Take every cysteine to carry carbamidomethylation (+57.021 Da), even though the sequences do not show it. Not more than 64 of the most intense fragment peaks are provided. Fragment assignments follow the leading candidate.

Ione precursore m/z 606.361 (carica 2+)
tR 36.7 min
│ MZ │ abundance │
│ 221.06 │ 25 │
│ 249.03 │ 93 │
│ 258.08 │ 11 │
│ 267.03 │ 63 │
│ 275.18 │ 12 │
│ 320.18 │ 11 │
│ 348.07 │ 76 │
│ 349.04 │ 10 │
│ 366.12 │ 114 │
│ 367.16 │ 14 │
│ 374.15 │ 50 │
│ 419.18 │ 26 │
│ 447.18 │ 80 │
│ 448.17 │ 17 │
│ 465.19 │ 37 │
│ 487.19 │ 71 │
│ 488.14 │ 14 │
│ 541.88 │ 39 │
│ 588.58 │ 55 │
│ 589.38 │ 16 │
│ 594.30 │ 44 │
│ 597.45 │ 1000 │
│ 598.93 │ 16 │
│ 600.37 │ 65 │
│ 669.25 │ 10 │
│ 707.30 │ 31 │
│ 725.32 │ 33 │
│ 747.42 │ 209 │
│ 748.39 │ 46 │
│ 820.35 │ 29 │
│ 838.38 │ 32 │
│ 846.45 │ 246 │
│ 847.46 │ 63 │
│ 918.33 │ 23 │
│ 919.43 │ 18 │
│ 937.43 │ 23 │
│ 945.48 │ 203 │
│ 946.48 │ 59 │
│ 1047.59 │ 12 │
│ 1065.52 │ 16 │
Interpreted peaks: 275.18 is y(2), 374.15 is y(3), 487.19 is y(4), 600.37 is y(5), 747.42 is y(6), 846.45 is y(7), 945.48 is y(8), 541.88 is y(9)^2+, 267.03 is b(2), 366.12 is b(3), 465.19 is b(4), 725.32 is b(6), 838.38 is b(7), 937.43 is b(8), 249.03 is b(2)-H2O, 348.07 is b(3)-H2O, 447.18 is b(4)-H2O, 594.30 is b(5)-H2O, 707.30 is b(6)-H2O, 820.35 is b(7)-H2O, 597.45 is prec-H2O^2+, 367.16 is b(3) M+1, 448.17 is b(4)-H2O M+1, 488.14 is y(4) M+1, 748.39 is y(6) M+1, 847.46 is y(7) M+1, 946.48 is y(8) M+1
Peptide call: EHVVFLIVQK
Confidence in the match: secure
PTMs: none
Explained intensity: 92%
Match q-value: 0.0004

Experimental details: Which instrument and fragmentation? Orbitrap Fusion ETD and CID. Fragments were measured at unit resolution, so match them within 0.5 m/z. The sample consists of synthetic peptides.